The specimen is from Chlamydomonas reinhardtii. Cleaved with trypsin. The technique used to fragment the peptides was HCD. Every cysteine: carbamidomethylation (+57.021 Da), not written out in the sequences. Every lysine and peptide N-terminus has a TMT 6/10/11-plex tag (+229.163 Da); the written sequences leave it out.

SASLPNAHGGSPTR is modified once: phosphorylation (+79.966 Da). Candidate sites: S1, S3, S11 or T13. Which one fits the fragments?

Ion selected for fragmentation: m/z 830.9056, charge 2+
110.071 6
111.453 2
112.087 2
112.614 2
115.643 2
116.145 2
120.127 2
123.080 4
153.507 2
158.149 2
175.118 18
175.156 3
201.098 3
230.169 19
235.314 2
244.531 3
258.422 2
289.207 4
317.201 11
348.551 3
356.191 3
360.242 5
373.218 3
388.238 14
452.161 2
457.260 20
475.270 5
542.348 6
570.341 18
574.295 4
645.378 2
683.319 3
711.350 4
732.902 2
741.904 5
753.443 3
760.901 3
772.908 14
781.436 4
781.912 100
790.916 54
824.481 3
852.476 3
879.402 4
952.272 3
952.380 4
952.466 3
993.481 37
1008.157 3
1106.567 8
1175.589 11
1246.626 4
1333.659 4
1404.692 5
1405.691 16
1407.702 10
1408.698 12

S3 bears the modification, and the peptide is SAS(ph)LPNAHGGSPTR. Checked against b1 at 317.201 and b2 at 388.238: S3 fits, no fit for S1. The ion evidence from y7 at 711.350, y10 at 993.481 and y11 at 1106.567 matches a modified S3 and not a modification on S11. The signal assigned to y7 at 711.350, y10 at 993.481 and y11 at 1106.567 is compatible with S3 and not with T13.

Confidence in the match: confident, 99%
Fragment annotation:
- 781.912: precursor-H3PO4^2
- 993.481: y10
- 457.260: b3-H3PO4
- 230.169: whole tag
- 570.341: b4-H3PO4
- 175.118: y1
- 388.238: b2
- 317.201: b1
- 1175.589: y12-H3PO4
- 1106.567: y11
- 110.071: imm H
- 360.242: a2
- 711.350: y7
- 289.207: a1
- 574.295: y6
- 781.436: b6-H3PO4
- 1246.626: y13-H3PO4
- 373.218: y3
- 852.476: b7-H3PO4
- 356.191: y3-NH3
- 112.087: imm R-NH3